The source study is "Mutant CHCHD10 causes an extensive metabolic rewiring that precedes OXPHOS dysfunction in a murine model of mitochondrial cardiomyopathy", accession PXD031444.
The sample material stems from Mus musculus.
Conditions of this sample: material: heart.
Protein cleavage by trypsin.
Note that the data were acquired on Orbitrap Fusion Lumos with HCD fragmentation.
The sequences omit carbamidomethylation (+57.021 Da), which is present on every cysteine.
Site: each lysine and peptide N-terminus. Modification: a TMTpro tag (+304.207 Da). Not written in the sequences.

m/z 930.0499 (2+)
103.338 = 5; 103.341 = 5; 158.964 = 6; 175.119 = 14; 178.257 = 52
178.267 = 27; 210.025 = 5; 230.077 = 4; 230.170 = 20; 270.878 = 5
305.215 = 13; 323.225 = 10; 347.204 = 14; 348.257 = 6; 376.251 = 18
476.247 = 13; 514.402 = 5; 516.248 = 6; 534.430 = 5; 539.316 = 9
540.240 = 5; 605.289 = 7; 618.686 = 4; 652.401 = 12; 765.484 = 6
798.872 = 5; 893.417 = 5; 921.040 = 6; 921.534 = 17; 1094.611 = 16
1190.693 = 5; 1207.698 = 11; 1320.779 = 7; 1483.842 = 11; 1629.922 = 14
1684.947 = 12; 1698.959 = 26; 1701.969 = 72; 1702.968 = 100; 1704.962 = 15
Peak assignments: 376.251 b(1), 921.534 p-NH3++, 1094.611 y(7), 347.204 y(3), 175.119 y(1), 476.247 y(4), 305.215 cleaved tag, 652.401 b(3), 1207.698 y(8), 1483.842 y(10), 539.316 b(2), 1320.779 y(9), 605.289 y(5), 765.484 b(4), 348.257 a(1), 921.040 p-H2O++
Candidate sequences:
* AYLLGKEEATR 0.99
Modifications: only the fixed ones
Formula: C71[13C]14H141N17[15N]4O24
Monoisotopic mass: 1858.0809 Da
Precursor error: +2.3 ppm
Share of listed intensity explained: 30%
Bonds covered: 8 of 10
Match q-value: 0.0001
Organism: Mus musculus
Neutral mass: 1858.085 Da
Order taken from the database: G5-K6, A9-T10